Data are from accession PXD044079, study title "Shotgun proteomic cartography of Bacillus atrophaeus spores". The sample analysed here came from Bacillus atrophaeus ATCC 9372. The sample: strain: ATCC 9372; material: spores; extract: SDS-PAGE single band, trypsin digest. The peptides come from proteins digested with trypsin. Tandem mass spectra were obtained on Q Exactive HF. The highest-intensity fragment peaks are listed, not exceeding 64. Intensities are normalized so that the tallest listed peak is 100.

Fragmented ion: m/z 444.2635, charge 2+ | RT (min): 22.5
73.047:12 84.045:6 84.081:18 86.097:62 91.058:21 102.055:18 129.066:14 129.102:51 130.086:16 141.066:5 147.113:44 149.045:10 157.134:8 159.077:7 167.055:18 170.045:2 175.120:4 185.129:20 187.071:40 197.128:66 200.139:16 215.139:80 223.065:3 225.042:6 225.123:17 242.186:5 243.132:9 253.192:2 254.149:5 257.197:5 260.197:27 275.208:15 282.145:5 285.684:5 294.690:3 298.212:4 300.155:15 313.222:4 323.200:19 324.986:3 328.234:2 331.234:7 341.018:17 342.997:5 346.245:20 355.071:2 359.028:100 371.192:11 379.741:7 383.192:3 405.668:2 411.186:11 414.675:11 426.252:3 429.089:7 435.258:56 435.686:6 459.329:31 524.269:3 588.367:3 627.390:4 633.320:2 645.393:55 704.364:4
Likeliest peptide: EIGELAKK 99%
Molecular formula: C39H70N10O13; Calculated monoisotopic mass: 886.5124 Da; Mass error: +0.1 ppm; Share of listed intensity explained: 64%
Assignments: Imm-E-H2O at 84.045, Imm-K-NH3 at 84.081, Imm-L/I at 86.097, a1 at 102.055, y1-H2O at 129.102, y1-NH3 at 130.086, y1 at 147.113, int LA-CO at 157.134, int GE-CO at 159.077, int LA at 185.129, int GE at 187.071, int AK at 200.139, a2 at 215.139, b2-H2O at 225.123, b2 at 243.132, y2-H2O at 257.197, y2 at 275.208, b3-H2O at 282.145, y5-H2O 2+ at 285.684, y5 2+ at 294.690, b3 at 300.155, int LAK at 313.222, y6 2+ at 323.200, y3-H2O at 328.234, y3 at 346.245, int GELA at 371.192, y7 2+ at 379.741, b4-H2O at 411.186, precursor-H2O 2+ at 435.258, y4 at 459.329, b5-H2O at 524.269, y5 at 588.367, y6 at 645.393